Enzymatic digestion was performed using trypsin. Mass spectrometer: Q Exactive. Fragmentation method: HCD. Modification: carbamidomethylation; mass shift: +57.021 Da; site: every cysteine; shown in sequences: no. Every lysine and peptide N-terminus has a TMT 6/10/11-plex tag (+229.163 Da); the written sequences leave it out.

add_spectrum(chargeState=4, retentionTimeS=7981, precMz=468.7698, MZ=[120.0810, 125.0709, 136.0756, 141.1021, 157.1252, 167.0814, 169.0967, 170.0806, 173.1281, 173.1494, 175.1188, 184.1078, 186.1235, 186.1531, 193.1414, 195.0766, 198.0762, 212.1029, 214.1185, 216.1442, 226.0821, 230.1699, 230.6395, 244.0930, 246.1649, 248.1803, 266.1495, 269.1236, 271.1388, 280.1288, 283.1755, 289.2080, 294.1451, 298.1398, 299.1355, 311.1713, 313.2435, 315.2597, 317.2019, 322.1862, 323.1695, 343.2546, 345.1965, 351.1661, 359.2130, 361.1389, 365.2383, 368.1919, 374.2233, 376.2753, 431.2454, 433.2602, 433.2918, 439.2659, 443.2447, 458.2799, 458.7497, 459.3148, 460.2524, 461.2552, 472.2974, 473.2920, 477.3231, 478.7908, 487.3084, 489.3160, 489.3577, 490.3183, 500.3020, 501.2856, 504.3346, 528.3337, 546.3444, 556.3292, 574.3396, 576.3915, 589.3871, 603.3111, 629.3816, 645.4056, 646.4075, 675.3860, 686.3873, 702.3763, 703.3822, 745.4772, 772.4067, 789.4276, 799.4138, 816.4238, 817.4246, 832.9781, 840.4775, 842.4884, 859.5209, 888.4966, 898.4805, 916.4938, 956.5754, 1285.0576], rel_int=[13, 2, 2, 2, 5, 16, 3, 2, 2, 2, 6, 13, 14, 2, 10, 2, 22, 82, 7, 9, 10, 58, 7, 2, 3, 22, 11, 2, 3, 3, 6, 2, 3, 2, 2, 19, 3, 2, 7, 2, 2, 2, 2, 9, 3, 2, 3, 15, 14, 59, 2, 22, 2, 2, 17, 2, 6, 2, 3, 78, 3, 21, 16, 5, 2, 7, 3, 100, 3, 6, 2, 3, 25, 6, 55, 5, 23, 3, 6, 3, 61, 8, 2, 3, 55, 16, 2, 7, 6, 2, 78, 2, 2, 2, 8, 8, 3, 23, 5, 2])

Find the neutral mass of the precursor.
Take the m/z, subtract 1.00728, multiply what remains by 4, and you get 1871.050 Da.

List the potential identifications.
SGSLENVPNVGVNK, 99%

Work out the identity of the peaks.
184.1078 → PN-CO internal
186.1235 → NV-CO internal
212.1029 → PN internal
214.1185 → NV internal
226.0821 → EN-H2O internal
230.1699 → intact tag
244.0930 → EN internal
271.1388 → NVG internal
289.2080 → a(1)
311.1713 → NVP internal
317.2019 → b(1)
368.1919 → PNVG internal
374.2233 → b(2)
376.2753 → y(1)
433.2602 → a(3)
443.2447 → b(3)-H2O
461.2552 → b(3)
473.2920 → y(2)-NH3
478.7908 → y(7)++
490.3183 → y(2)
546.3444 → a(4)
556.3292 → b(4)-H2O
574.3396 → b(4)
589.3871 → y(3)
629.3816 → y(4)-NH3
646.4075 → y(4)
675.3860 → a(5)
703.3822 → b(5)
745.4772 → y(5)
789.4276 → a(6)
799.4138 → b(6)-H2O
817.4246 → b(6)
842.4884 → y(6)-NH3
859.5209 → y(6)
888.4966 → a(7)
898.4805 → b(7)-H2O
916.4938 → b(7)
956.5754 → y(7)